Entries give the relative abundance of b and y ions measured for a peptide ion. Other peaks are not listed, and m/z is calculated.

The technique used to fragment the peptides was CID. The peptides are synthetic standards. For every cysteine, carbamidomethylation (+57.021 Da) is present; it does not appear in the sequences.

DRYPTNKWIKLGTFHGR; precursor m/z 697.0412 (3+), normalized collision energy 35
Mz 218.103; relInt 1; label b3^2
Mz 232.140; relInt 2; label y2
Mz 272.135; relInt 11; label b2
Mz 309.161; relInt 1; label y5^2
Mz 317.153; relInt 1; label b5^2
Mz 369.199; relInt 6; label y3
Mz 374.175; relInt 15; label b6^2
Mz 394.214; relInt 2; label y7^2
Mz 435.199; relInt 9; label b3
Mz 438.222; relInt 3; label b7^2
Mz 458.262; relInt 24; label y8^2
Mz 514.804; relInt 8; label y9^2
Mz 516.268; relInt 12; label y4
Mz 531.262; relInt 16; label b8^2
Mz 532.251; relInt 16; label b4
Mz 587.804; relInt 31; label b9^2
Mz 607.843; relInt 24; label y10^2
Mz 617.315; relInt 14; label y5
Mz 633.299; relInt 10; label b5
Mz 651.851; relInt 55; label b10^2
Mz 671.891; relInt 7; label y11^2
Mz 674.337; relInt 90; label y6
Mz 708.393; relInt 16; label b11^2
Mz 736.904; relInt 5; label b12^2
Mz 747.342; relInt 13; label b6
Mz 779.436; relInt 3; label y13^2
Mz 787.421; relInt 100; label y7
Mz 787.428; relInt 100; label b13^2
Mz 827.962; relInt 7; label y14^2
Mz 860.962; relInt 5; label b14^2
Mz 875.437; relInt 34; label b7
Mz 909.494; relInt 13; label y15^2
Mz 915.516; relInt 50; label y8
Mz 929.492; relInt 10; label b15^2
Mz 958.002; relInt 7; label b16^2
Mz 987.545; relInt 1; label y16^2
Mz 1028.600; relInt 22; label y9
Mz 1061.516; relInt 10; label b8
Mz 1174.600; relInt 12; label b9
Mz 1214.679; relInt 5; label y10
Mz 1302.695; relInt 1; label b10
Mz 1342.774; relInt 1; label y11
Mz 1415.779; relInt 1; label b11
Mz 1456.817; relInt 1; label y12
Mz 1720.917; relInt 1; label b14

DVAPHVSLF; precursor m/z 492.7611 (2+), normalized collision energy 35
Mz 166.086; relInt 16; label y1
Mz 215.103; relInt 40; label b2
Mz 279.170; relInt 4; label y2
Mz 286.140; relInt 13; label b3
Mz 310.164; relInt 1; label b6^2
Mz 350.195; relInt 1; label y6^2
Mz 353.680; relInt 1; label b7^2
Mz 366.202; relInt 2; label y3
Mz 383.193; relInt 1; label b4
Mz 385.713; relInt 26; label y7^2
Mz 410.222; relInt 6; label b8^2
Mz 435.248; relInt 1; label y8^2
Mz 465.271; relInt 6; label y4
Mz 520.251; relInt 4; label b5
Mz 602.330; relInt 2; label y5
Mz 619.320; relInt 3; label b6
Mz 699.382; relInt 40; label y6
Mz 706.352; relInt 6; label b7
Mz 770.420; relInt 100; label y7
Mz 819.436; relInt 39; label b8
Mz 869.488; relInt 1; label y8

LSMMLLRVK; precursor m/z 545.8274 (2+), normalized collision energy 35
Mz 201.123; relInt 8; label b2
Mz 246.181; relInt 9; label y2
Mz 258.187; relInt 1; label y4^2
Mz 332.164; relInt 15; label b3
Mz 380.249; relInt 10; label y6^2
Mz 402.282; relInt 35; label y3
Mz 423.240; relInt 5; label b7^2
Mz 445.769; relInt 100; label y7^2
Mz 463.204; relInt 13; label b4
Mz 472.775; relInt 3; label b8^2
Mz 489.285; relInt 90; label y8^2
Mz 515.366; relInt 77; label y4
Mz 576.288; relInt 9; label b5
Mz 628.450; relInt 87; label y5
Mz 689.372; relInt 3; label b6
Mz 759.491; relInt 74; label y6
Mz 845.474; relInt 28; label b7
Mz 890.531; relInt 37; label y7
Mz 944.542; relInt 29; label b8
Mz 977.563; relInt 15; label y8

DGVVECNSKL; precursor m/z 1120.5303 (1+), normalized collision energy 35
Mz 347.229; relInt 1; label y3
Mz 371.193; relInt 2; label b4
Mz 461.272; relInt 5; label y4
Mz 500.235; relInt 3; label b5
Mz 621.302; relInt 21; label y5
Mz 660.266; relInt 6; label b6
Mz 750.345; relInt 22; label y6
Mz 774.309; relInt 4; label b7
Mz 849.413; relInt 16; label y7
Mz 861.341; relInt 18; label b8
Mz 948.482; relInt 4; label y8
Mz 989.436; relInt 14; label b9
Mz 1005.503; relInt 100; label y9

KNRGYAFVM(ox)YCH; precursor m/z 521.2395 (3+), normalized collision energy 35
Mz 156.077; relInt 18; label y1
Mz 200.127; relInt 1; label b3^2
Mz 228.638; relInt 1; label b4^2
Mz 240.089; relInt 1; label y3^2
Mz 243.145; relInt 1; label b2
Mz 310.169; relInt 6; label b5^2
Mz 313.607; relInt 4; label y4^2
Mz 316.107; relInt 9; label y2
Mz 345.688; relInt 17; label b6^2
Mz 363.141; relInt 18; label y5^2
Mz 399.246; relInt 3; label b3
Mz 436.675; relInt 13; label y6^2
Mz 456.268; relInt 3; label b4
Mz 472.194; relInt 6; label y7^2
Mz 479.171; relInt 42; label y3
Mz 542.274; relInt 22; label b9^2
Mz 553.725; relInt 1; label y8^2
Mz 582.236; relInt 3; label y9^2
Mz 619.331; relInt 10; label b5
Mz 623.805; relInt 11; label b10^2
Mz 626.206; relInt 100; label y4
Mz 660.287; relInt 4; label y10^2
Mz 690.368; relInt 34; label b6
Mz 703.821; relInt 68; label b11^2
Mz 717.308; relInt 67; label y11^2
Mz 725.275; relInt 49; label y5
Mz 837.437; relInt 16; label b7
Mz 872.343; relInt 14; label y6
Mz 936.505; relInt 6; label b8
Mz 943.380; relInt 4; label y7
Mz 1083.540; relInt 1; label b9
Mz 1106.443; relInt 1; label y8
Mz 1163.465; relInt 1; label y9
Mz 1246.604; relInt 1; label b10

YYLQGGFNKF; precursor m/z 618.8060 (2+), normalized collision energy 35
Mz 294.181; relInt 9; label y2
Mz 327.134; relInt 82; label b2
Mz 335.171; relInt 1; label y6^2
Mz 399.201; relInt 1; label y7^2
Mz 408.224; relInt 9; label y3
Mz 440.218; relInt 35; label b3
Mz 455.743; relInt 12; label y8^2
Mz 536.267; relInt 24; label b9^2
Mz 537.274; relInt 5; label y9^2
Mz 555.293; relInt 7; label y4
Mz 568.277; relInt 47; label b4
Mz 612.314; relInt 1; label y5
Mz 625.298; relInt 4; label b5
Mz 669.336; relInt 75; label y6
Mz 682.320; relInt 9; label b6
Mz 797.394; relInt 46; label y7
Mz 829.388; relInt 14; label b7
Mz 910.478; relInt 100; label y8
Mz 943.431; relInt 23; label b8
Mz 1071.526; relInt 27; label b9
Mz 1073.542; relInt 6; label y9

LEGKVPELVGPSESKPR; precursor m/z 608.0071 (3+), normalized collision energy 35
Mz 175.119; relInt 1; label y1
Mz 243.134; relInt 13; label b2
Mz 244.153; relInt 4; label y4^2
Mz 264.163; relInt 1; label b5^2
Mz 272.172; relInt 8; label y2
Mz 300.155; relInt 2; label b3
Mz 352.190; relInt 3; label y6^2
Mz 377.211; relInt 1; label b7^2
Mz 400.717; relInt 32; label y7^2
Mz 428.250; relInt 7; label b4
Mz 429.227; relInt 54; label y8^2
Mz 433.753; relInt 4; label b8^2
Mz 478.762; relInt 16; label y9^2
Mz 483.287; relInt 6; label b9^2
Mz 487.299; relInt 16; label y4
Mz 511.798; relInt 6; label b10^2
Mz 527.319; relInt 88; label b5
Mz 535.304; relInt 14; label y10^2
Mz 560.324; relInt 2; label b11^2
Mz 599.825; relInt 23; label y11^2
Mz 616.341; relInt 8; label y5
Mz 624.372; relInt 6; label b6
Mz 648.351; relInt 100; label y12^2
Mz 668.361; relInt 4; label b13^2
Mz 697.886; relInt 56; label y13^2
Mz 703.373; relInt 12; label y6
Mz 711.877; relInt 3; label b14^2
Mz 753.414; relInt 10; label b7
Mz 761.933; relInt 5; label y14^2
Mz 775.925; relInt 4; label b15^2
Mz 790.444; relInt 93; label y15^2
Mz 800.426; relInt 36; label y7
Mz 824.451; relInt 1; label b16^2
Mz 854.965; relInt 25; label y16^2
Mz 857.448; relInt 44; label y8
Mz 866.498; relInt 24; label b8
Mz 956.516; relInt 6; label y9
Mz 965.567; relInt 26; label b9
Mz 1022.588; relInt 12; label b10
Mz 1069.600; relInt 3; label y10
Mz 1119.641; relInt 1; label b11
Mz 1198.643; relInt 1; label y11
Mz 1206.673; relInt 1; label b12
Mz 1295.695; relInt 1; label y12
Mz 1335.715; relInt 1; label b13
Mz 1422.747; relInt 1; label b14

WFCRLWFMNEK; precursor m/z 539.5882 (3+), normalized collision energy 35
Mz 261.123; relInt 5; label y4^2
Mz 276.155; relInt 1; label y2
Mz 334.155; relInt 11; label b2
Mz 334.657; relInt 11; label y5^2
Mz 382.189; relInt 4; label b5^2
Mz 390.198; relInt 6; label y3
Mz 427.697; relInt 3; label y6^2
Mz 475.229; relInt 12; label b6^2
Mz 484.239; relInt 2; label y7^2
Mz 494.186; relInt 8; label b3
Mz 521.239; relInt 37; label y4
Mz 548.763; relInt 3; label b7^2
Mz 562.289; relInt 7; label y8^2
Mz 642.305; relInt 100; label y9^2
Mz 650.287; relInt 2; label b4
Mz 668.307; relInt 57; label y5
Mz 671.305; relInt 2; label b9^2
Mz 715.839; relInt 56; label y10^2
Mz 735.826; relInt 36; label b10^2
Mz 763.371; relInt 3; label b5
Mz 854.387; relInt 4; label y6
Mz 949.450; relInt 3; label b6
Mz 967.471; relInt 1; label y7
Mz 1096.519; relInt 1; label b7
Mz 1341.602; relInt 1; label b9

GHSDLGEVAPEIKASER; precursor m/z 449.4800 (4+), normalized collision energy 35
Mz 175.119; relInt 1; label y1
Mz 195.088; relInt 1; label b2
Mz 196.100; relInt 1; label y3^2
Mz 197.447; relInt 1; label y5^3
Mz 199.077; relInt 2; label b4^2
Mz 231.619; relInt 1; label y4^2
Mz 235.141; relInt 1; label y6^3
Mz 255.619; relInt 2; label b5^2
Mz 278.156; relInt 1; label y7^3
Mz 282.120; relInt 1; label b3
Mz 284.130; relInt 5; label b6^2
Mz 304.162; relInt 1; label y2
Mz 310.507; relInt 10; label y8^3
Mz 348.651; relInt 38; label b7^2
Mz 352.208; relInt 6; label y6^2
Mz 367.208; relInt 44; label y10^3
Mz 391.194; relInt 1; label y3
Mz 397.147; relInt 2; label b4
Mz 398.185; relInt 48; label b8^2
Mz 410.223; relInt 9; label y11^3
Mz 416.730; relInt 2; label y7^2
Mz 429.230; relInt 15; label y12^3
Mz 433.704; relInt 45; label b9^2
Mz 462.231; relInt 1; label y4
Mz 465.256; relInt 82; label y8^2
Mz 468.909; relInt 1; label b14^3
Mz 482.230; relInt 1; label b10^2
Mz 500.775; relInt 1; label y9^2
Mz 505.267; relInt 1; label y14^3
Mz 510.231; relInt 12; label b5
Mz 534.277; relInt 1; label y15^3
Mz 540.934; relInt 3; label b16^3
Mz 546.751; relInt 2; label b11^2
Mz 550.309; relInt 100; label y10^2
Mz 567.252; relInt 10; label b6
Mz 590.326; relInt 1; label y5
Mz 603.293; relInt 1; label b12^2
Mz 614.830; relInt 8; label y11^2
Mz 643.341; relInt 4; label y12^2
Mz 667.341; relInt 1; label b13^2
Mz 696.295; relInt 25; label b7
Mz 702.859; relInt 1; label b14^2
Mz 703.410; relInt 1; label y6
Mz 757.396; relInt 1; label y14^2
Mz 795.363; relInt 3; label b8
Mz 866.400; relInt 1; label b9
Mz 869.442; relInt 1; label y16^2
Mz 929.505; relInt 1; label y8

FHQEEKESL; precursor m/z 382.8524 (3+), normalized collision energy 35
Mz 110.071; relInt 1; label Imm-H
Mz 132.102; relInt 7; label y1
Mz 143.071; relInt 1; label b2^2
Mz 207.100; relInt 1; label b3^2
Mz 219.134; relInt 3; label y2
Mz 238.639; relInt 1; label y4^2
Mz 271.622; relInt 9; label b4^2
Mz 285.135; relInt 9; label b2
Mz 303.161; relInt 1; label y5^2
Mz 336.143; relInt 14; label b5^2
Mz 348.177; relInt 1; label y3
Mz 367.682; relInt 99; label y6^2
Mz 400.190; relInt 2; label b6^2
Mz 413.193; relInt 3; label b3
Mz 431.711; relInt 3; label y7^2
Mz 464.712; relInt 8; label b7^2
Mz 476.271; relInt 15; label y4
Mz 500.241; relInt 27; label y8^2
Mz 508.228; relInt 100; label b8^2
Mz 542.236; relInt 4; label b4
Mz 605.314; relInt 5; label y5
Mz 671.278; relInt 3; label b5
Mz 734.357; relInt 1; label y6
Mz 799.373; relInt 1; label b6

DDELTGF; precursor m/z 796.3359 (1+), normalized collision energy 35
Mz 231.061; relInt 1; label b2
Mz 324.155; relInt 5; label y3
Mz 360.104; relInt 21; label b3
Mz 437.239; relInt 13; label y4
Mz 473.188; relInt 52; label b4
Mz 566.282; relInt 7; label y5
Mz 574.235; relInt 100; label b5
Mz 631.257; relInt 67; label b6
Mz 681.309; relInt 9; label y6

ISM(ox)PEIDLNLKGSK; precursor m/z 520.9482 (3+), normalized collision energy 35
Mz 147.113; relInt 1; label y1
Mz 201.123; relInt 6; label b2
Mz 210.134; relInt 1; label y4^2
Mz 234.145; relInt 1; label y2
Mz 291.166; relInt 2; label y3
Mz 323.698; relInt 1; label y6^2
Mz 348.159; relInt 5; label b3
Mz 380.240; relInt 15; label y7^2
Mz 419.261; relInt 1; label y4
Mz 437.753; relInt 2; label y8^2
Mz 445.212; relInt 2; label b4
Mz 494.295; relInt 8; label y9^2
Mz 532.345; relInt 1; label y5
Mz 558.817; relInt 2; label y10^2
Mz 574.254; relInt 1; label b5
Mz 607.343; relInt 100; label y11^2
Mz 635.839; relInt 1; label b11^2
Mz 646.388; relInt 2; label y6
Mz 664.350; relInt 1; label b12^2
Mz 680.861; relInt 72; label y12^2
Mz 687.338; relInt 2; label b6
Mz 707.866; relInt 1; label b13^2
Mz 724.377; relInt 73; label y13^2
Mz 759.472; relInt 1; label y7
Mz 802.365; relInt 4; label b7
Mz 874.499; relInt 1; label y8
Mz 915.449; relInt 1; label b8
Mz 987.583; relInt 1; label y9
Mz 1029.492; relInt 1; label b9
Mz 1116.626; relInt 1; label y10
Mz 1213.679; relInt 1; label y11